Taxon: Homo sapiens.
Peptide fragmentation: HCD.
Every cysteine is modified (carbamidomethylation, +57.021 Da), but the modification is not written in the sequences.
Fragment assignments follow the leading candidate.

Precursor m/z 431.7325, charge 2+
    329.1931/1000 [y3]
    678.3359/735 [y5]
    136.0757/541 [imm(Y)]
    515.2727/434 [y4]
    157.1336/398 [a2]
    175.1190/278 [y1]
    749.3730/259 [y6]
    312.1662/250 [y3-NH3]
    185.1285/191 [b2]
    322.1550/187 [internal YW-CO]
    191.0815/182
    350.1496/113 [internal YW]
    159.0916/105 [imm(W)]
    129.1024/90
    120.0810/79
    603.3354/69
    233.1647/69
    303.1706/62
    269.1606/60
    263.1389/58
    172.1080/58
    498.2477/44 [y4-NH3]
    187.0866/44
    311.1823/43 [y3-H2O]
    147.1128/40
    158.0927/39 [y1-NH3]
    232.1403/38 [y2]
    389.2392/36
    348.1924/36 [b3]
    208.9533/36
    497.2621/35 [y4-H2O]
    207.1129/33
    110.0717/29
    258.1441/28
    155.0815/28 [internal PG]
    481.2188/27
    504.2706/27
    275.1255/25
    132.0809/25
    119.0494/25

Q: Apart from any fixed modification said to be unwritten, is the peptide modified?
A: No, none to report.

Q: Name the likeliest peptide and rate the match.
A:
* LAYWPGR (secure, 99%)

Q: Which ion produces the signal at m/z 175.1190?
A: Ion y1 is the peak at m/z 175.1190: the last residue (R), charge 1+.

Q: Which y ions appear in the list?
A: y1, y2, y3, y4, y5 and y6.

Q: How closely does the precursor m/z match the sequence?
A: By calculation the m/z is 431.7321, which means an error of +0.8 ppm.

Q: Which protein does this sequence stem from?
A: Arylsulfatase G (ARSG, Q96EG1), residues 346 to 352.